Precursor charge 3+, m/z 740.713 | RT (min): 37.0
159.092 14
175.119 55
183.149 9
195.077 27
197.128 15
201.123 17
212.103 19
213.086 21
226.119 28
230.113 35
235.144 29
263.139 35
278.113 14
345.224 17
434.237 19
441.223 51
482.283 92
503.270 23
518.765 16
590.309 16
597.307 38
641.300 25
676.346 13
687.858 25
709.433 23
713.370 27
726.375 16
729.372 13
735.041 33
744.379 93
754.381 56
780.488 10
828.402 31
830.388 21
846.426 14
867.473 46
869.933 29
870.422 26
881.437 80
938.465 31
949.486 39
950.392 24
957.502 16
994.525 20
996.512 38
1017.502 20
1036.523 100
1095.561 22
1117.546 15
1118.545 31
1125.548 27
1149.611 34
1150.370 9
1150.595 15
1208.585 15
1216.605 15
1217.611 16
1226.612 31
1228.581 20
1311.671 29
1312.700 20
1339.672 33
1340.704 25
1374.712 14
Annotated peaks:
m/z 175.119: y1 +R
m/z 345.224: y3 +AV
m/z 482.283: y4 +H
m/z 597.307: y5 +D
m/z 744.379: y6 +F
m/z 881.437: y7 +H
m/z 441.223: y7²⁺
m/z 994.525: y8 +L
m/z 1095.561: y9 +T
m/z 641.300: b5
m/z 754.381: b6 +L
m/z 867.473: b7 +L
m/z 434.237: b7²⁺
m/z 996.512: b8 +E
m/z 1125.548: b9 +E
m/z 1226.612: b10 +T
m/z 1339.672: b11 +L
m/z 869.933: b14²⁺ +HFD
m/z 938.465: b15²⁺ +H
m/z 726.375: y6-H2O
m/z 212.103: b3-NH3²⁺
m/z 1208.585: b10-H2O
m/z 735.041: p-NH3³⁺
m/z 201.123: internal SL
Top candidate: RPE[Carbamidomethyl]NSLLEETLHFDHAVR
Conf.: low
Alternatives: [Carbamidomethyl]-RPENSLLEETLHFDHAVR (very low)

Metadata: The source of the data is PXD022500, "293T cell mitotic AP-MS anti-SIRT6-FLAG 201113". The material is from Homo sapiens. The sample: strain: HEK293T; material: cells; treatment: paclitaxel (mitotic arrest); time: mitosis; medium: DMEM with 10% fetal bovine serum; extract: anti-FLAG immunoprecipitation, in-gel digest. Enzyme: trypsin. Recorded with HCD fragmentation (instrument: Q Exactive HF).